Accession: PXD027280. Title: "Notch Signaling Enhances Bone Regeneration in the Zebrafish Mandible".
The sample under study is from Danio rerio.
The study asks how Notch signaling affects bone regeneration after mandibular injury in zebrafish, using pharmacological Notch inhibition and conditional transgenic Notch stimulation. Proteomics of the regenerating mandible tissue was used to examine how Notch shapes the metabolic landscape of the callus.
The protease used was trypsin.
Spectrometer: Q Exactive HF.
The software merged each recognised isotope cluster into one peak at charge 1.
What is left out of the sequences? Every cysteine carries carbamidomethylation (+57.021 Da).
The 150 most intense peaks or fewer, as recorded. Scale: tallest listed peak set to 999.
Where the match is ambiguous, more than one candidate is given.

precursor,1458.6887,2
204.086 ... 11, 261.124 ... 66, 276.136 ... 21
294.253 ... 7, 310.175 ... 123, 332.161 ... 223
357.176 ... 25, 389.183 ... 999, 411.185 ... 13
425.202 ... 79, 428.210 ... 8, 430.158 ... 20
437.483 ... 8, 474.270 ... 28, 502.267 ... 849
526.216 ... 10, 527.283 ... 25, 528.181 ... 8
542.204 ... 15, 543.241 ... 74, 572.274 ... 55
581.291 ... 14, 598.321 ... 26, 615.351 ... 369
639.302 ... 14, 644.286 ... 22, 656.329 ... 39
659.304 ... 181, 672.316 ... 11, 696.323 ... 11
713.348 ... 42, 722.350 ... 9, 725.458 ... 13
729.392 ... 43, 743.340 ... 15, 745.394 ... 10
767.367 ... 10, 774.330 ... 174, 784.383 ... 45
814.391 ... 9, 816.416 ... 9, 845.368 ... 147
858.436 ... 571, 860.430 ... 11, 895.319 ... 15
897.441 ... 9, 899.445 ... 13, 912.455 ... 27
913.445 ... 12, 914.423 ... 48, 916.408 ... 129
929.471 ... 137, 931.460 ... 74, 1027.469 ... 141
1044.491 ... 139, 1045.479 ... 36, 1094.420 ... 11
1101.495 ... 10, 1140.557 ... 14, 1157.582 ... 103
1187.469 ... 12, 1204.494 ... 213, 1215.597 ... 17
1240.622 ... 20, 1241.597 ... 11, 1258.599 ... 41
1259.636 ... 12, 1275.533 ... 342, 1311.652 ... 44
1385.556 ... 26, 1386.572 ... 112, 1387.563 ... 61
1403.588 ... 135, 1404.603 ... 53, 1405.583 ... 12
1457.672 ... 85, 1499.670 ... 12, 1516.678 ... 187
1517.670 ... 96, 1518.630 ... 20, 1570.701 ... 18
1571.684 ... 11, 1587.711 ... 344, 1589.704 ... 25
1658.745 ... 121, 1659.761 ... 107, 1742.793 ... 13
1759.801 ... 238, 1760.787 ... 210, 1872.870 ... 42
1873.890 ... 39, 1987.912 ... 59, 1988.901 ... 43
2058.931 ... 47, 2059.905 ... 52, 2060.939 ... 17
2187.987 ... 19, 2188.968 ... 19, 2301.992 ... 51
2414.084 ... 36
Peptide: [+42.0106]-AFAGILNEADITAALQACQAADSFDYK
Probability correct: 0.99
Elemental formula: C128H194N32O44S
Calculated mass: 2915.3647 Da
Precursor error: -0.6 ppm
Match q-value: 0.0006
Precursor neutral mass: 2915.363 Da
Order not fixed by the main ion series: A1-F2, C18-Q19, Y26-K27
Matched peaks: 389.183 is b4, 502.267 is b5, 858.436 is b8, 615.351 is b6, 1587.711 is y14, 1275.533 is y11, 1759.801 is y16, 332.161 is b3, 1204.494 is y10, 1516.678 is y13, 659.304 is y5, 774.330 is y6, 845.368 is y7, 1027.469 is b10-NH3, 1044.491 is b10, 929.471 is b9, 1403.588 is y12, 916.408 is y8, 310.175 is y2, 1658.745 is y15, 1386.572 is y12-NH3, 1659.761 is y15 13C, 1157.582 is b11, 1517.670 is y13 13C, 425.202 is y3, 261.124 is b2, 1387.563 is y12-NH3 13C, 1987.912 is y18, 572.274 is y4, 2058.931 is y19, 1311.652 is b13-H2O, 1988.901 is y18 13C, 729.392 is b7, 1872.870 is y17, 474.270 is a5, 912.455 is b9-NH3, 357.176 is int LNE, 276.136 is int FAG, 430.158 is int NEAD, 1240.622 is b12-H2O, 2187.987 is y20, 1570.701 is y14-NH3, 1140.557 is b11-NH3, 1187.469 is y10-NH3, 1241.597 is b12-NH3